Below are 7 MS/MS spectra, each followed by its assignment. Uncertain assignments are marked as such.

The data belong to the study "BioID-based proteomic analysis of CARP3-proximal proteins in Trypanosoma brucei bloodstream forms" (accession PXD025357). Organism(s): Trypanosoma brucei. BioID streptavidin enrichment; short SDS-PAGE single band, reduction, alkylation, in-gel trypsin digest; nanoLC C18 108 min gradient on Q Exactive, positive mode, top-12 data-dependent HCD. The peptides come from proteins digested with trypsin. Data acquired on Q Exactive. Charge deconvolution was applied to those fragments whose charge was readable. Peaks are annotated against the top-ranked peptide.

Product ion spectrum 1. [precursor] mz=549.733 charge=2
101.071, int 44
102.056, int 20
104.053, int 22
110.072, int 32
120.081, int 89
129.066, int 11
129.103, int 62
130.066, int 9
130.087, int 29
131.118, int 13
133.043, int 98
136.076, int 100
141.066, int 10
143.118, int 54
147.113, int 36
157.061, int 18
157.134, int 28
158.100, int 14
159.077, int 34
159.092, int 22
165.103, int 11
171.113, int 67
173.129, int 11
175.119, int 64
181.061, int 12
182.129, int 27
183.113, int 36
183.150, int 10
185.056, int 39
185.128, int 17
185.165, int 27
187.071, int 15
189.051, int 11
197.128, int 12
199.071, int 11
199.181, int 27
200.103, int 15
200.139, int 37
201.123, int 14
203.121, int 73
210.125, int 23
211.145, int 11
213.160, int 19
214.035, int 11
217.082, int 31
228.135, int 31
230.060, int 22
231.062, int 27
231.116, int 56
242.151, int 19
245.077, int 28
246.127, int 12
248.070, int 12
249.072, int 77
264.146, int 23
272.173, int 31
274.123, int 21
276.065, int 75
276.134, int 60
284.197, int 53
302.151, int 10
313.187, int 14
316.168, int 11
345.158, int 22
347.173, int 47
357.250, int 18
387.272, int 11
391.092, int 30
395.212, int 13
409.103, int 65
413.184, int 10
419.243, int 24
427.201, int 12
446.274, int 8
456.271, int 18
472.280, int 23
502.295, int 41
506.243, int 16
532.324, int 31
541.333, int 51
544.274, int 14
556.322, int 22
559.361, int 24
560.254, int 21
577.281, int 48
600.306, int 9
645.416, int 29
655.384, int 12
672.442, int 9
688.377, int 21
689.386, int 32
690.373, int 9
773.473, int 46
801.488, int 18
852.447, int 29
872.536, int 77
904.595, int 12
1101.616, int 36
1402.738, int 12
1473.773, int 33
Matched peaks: 249.072 [y2 +DD], 409.103 [y3 +C(cam)], 231.116 [b2 +MV], 506.243 [b4 +FQ], 577.281 [b5 +A], 231.062 [y2-H2O], 391.092 [y3-H2O], 560.254 [b5-NH3], 203.121 [a2], 101.071 [imm(Q)], 104.053 [imm(M)], 120.081 [imm(F)], 133.043 [imm(C(cam))]
ID: MVFQALC(cam)DD
P(correct): 85%

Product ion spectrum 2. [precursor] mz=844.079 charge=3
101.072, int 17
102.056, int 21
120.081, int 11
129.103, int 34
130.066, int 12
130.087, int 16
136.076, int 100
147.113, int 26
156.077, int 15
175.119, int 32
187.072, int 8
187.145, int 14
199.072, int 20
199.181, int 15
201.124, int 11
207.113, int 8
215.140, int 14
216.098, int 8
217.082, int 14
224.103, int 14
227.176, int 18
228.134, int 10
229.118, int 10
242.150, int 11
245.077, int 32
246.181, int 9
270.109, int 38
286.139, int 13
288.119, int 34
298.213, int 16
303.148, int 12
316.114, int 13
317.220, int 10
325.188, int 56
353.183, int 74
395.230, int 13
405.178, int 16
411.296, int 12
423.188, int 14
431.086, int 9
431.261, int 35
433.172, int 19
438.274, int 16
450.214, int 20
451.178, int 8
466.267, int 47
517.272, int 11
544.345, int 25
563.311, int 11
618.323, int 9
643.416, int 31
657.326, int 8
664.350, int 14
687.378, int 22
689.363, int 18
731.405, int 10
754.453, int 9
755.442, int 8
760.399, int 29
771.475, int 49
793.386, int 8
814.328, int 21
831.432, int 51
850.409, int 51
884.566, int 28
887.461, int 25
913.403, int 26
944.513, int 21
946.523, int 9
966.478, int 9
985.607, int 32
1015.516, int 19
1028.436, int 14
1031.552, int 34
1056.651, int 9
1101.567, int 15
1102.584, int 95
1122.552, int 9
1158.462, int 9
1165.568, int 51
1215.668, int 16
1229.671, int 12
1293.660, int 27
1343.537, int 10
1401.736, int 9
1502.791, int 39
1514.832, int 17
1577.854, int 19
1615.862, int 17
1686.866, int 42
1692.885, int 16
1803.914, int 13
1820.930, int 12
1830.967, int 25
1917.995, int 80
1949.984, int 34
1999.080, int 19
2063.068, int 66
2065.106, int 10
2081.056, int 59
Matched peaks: 147.113 [y1 +K], 246.181 [y2 +V], 317.220 [y3 +A], 431.261 [y4 +N], 544.345 [y5 +L], 643.416 [y6 +V], 771.475 [y7 +Q], 884.566 [y8 +L], 985.607 [y9 +T], 1056.651 [y10 +A], 814.328 [b7], 913.403 [b8 +V], 1028.436 [b9 +D], 1343.537 [b12 +EAD], 129.103 [y1-H2O], 130.087 [y1-NH3], 754.453 [y7-NH3], 2081.056 [y19-NH3], 101.072 [imm(Q)], 102.056 [imm(E)], 120.081 [imm(F)]
ID: GDEEFHVVDEADEATLQVLNAVK selected as M+2
P(correct): 99%

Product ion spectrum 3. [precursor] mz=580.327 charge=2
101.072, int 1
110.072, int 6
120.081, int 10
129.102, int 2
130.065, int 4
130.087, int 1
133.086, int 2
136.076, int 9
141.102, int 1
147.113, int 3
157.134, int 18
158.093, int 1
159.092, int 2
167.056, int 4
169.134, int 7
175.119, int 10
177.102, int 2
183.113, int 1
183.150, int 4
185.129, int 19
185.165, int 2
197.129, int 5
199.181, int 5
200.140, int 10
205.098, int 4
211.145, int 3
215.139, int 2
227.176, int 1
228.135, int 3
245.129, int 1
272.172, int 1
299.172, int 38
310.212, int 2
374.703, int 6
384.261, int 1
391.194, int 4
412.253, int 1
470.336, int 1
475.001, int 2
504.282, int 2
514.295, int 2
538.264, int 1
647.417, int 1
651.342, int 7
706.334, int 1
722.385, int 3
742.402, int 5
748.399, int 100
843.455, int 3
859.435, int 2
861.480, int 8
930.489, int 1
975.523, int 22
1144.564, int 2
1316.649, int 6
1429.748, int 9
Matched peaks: 175.119 [y1 +R], 391.194 [y3 +SE], 504.282 [y4 +I], 651.342 [y5 +F], 748.399 [y6 +P], 374.703 [y6²⁺], 861.480 [y7 +L], 975.523 [y8 +N], 185.129 [b2 +AL], 299.172 [b3 +N], 412.253 [b4 +L], 158.093 [y1-NH3], 157.134 [a2], 384.261 [a4], 183.150 [int LP-CO], 200.140 [int LN-CO], 211.145 [int LP], 228.135 [int LN], 245.129 [int PF], 120.081 [imm(F)]
ID: ALNLPFISER
P(correct): 99%

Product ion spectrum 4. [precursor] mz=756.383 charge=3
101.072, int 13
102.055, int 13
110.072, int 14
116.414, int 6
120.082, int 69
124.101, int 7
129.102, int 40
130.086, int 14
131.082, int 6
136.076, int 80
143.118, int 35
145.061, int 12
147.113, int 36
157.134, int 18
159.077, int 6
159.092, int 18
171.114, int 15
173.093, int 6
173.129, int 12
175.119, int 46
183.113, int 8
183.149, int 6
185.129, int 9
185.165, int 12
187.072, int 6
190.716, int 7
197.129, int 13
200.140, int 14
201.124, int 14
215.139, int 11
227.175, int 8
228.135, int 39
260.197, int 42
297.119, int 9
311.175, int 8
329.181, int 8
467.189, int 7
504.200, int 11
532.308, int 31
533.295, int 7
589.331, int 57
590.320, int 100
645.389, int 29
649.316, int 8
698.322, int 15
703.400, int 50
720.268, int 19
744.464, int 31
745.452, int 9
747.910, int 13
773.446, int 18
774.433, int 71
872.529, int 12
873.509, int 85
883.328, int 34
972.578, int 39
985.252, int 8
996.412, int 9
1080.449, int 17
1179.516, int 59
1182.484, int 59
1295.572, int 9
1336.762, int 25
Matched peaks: 147.113 [y1 +K], 260.197 [y2 +I], 533.295 [y5 +SGQ(deam)], 590.320 [y6 +G], 703.400 [y7 +L], 774.433 [y8 +A], 873.509 [y9 +V], 972.578 [y10 +V], 145.061 [b2 +SG], 504.200 [b5 +ETE], 720.268 [b7 +DT], 883.328 [b8 +Y], 996.412 [b9 +I], 1182.484 [b11 +AD], 1295.572 [b12 +L], 129.102 [y1-H2O], 130.086 [y1-NH3], 143.118 [int VA-CO], 157.134 [int IA-CO], 159.077 [int GE-CO], 171.114 [int VA], 185.129 [int IA], 187.072 [int GE], 329.181 [int ALGS], 102.055 [imm(E)], 136.076 [imm(Y)]
ID: SGETEDTYIADLVVALGSGQ(deam)IK
P(correct): 90%

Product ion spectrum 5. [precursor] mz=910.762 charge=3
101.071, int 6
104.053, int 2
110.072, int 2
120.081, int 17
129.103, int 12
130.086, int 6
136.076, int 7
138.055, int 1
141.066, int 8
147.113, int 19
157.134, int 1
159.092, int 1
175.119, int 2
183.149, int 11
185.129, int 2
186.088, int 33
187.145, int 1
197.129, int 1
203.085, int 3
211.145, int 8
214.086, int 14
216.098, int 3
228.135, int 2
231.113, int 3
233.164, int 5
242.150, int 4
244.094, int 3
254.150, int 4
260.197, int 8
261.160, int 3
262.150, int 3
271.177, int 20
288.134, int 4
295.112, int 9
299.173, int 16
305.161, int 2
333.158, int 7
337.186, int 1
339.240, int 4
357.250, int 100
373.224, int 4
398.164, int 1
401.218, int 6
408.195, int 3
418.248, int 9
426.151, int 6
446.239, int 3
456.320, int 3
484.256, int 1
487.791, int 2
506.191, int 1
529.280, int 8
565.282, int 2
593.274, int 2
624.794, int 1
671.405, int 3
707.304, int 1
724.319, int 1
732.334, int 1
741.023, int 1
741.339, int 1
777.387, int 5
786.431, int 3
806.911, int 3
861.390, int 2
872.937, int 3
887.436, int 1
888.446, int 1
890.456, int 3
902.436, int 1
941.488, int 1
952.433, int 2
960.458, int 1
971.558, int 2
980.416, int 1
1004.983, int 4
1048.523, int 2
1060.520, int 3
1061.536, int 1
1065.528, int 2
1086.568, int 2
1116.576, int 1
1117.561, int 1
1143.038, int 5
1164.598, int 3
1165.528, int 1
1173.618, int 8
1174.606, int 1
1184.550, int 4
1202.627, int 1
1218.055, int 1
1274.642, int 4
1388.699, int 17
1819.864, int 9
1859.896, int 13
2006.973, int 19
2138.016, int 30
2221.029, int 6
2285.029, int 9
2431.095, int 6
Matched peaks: none made
ID: no confident match

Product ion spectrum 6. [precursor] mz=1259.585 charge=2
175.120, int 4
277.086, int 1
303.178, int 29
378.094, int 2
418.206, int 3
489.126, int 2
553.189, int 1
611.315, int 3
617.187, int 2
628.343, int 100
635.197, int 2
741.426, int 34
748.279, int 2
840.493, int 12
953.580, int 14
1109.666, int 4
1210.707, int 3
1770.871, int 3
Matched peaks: 175.120 [y1 +R], 303.178 [y2 +Q], 418.206 [y3 +D], 628.343 [y5 +PL], 741.426 [y6 +I], 840.493 [y7 +V], 953.580 [y8 +L], 1109.666 [y10 +GV], 1210.707 [y11 +T], 1770.871 [y17], 635.197 [b6], 748.279 [b7 +L], 611.315 [y5-NH3], 617.187 [b6-H2O], 277.086 [int EM(ox)], 378.094 [int M(ox)DD]
ID: GAEM(ox)DDLGGESDDTGVLVIPLDQR
P(correct): 90%

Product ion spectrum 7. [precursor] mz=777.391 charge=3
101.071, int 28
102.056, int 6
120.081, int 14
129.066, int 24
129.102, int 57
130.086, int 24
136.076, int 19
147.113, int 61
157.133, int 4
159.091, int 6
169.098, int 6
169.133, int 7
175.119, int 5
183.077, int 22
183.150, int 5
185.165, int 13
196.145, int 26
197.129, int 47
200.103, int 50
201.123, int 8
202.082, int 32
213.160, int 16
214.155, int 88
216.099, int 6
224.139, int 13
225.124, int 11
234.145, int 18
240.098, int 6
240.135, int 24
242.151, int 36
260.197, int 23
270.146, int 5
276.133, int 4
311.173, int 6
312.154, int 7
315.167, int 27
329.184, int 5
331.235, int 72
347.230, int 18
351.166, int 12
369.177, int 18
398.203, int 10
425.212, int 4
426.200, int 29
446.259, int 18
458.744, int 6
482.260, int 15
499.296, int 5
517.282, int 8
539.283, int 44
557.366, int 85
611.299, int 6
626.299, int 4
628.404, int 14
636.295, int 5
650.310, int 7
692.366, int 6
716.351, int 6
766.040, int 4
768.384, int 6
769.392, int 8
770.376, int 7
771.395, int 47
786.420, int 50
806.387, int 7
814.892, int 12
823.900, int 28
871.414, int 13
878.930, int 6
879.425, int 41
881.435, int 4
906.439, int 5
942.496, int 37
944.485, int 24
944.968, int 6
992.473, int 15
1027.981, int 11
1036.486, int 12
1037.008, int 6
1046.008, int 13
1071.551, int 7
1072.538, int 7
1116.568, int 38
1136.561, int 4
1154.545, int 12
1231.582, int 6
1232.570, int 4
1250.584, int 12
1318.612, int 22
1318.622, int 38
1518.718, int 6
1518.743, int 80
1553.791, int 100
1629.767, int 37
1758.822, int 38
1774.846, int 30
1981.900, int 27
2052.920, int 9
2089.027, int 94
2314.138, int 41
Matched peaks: 147.113 [y1 +K], 260.197 [y2 +L], 331.235 [y3 +A], 446.259 [y4 +N(deam)], 458.744 [y8²⁺], 1116.568 [y10 +AE], 1231.582 [y11 +D], 1318.622 [y12 +S], 716.351 [y13²⁺ +I], 1518.743 [y14 +S], 823.900 [y15²⁺ +Q], 1774.846 [y16 +Q], 944.485 [y17²⁺ +L], 2089.027 [y19 +SN], 242.151 [b2 +QI], 329.184 [b3 +S], 129.102 [y1-H2O], 130.086 [y1-NH3], 1629.767 [y15-NH3], 814.892 [y15-H2O²⁺], 878.930 [y16-H2O²⁺], 879.425 [y16-NH3²⁺], 992.473 [y18-H2O²⁺], 1036.486 [y19-NH3²⁺], 224.139 [b2-H2O], 225.124 [b2-NH3], 311.173 [b3-H2O], 312.154 [b3-NH3], 425.212 [b4-H2O], 426.200 [b4-NH3], 539.283 [b5-NH3], 881.435 [b8-H2O], 1981.900 [b18-H2O], 2052.920 [b19-H2O], 101.071 [a1], 214.155 [a2], 771.395 [prec-H2O³⁺], 201.123 [int IS], 202.082 [int SN], 216.099 [int QS], 315.167 [int ISN], 102.056 [imm(E)]
ID: QISNLQQSISDAEQRGEN(deam)ALK
P(correct): 98%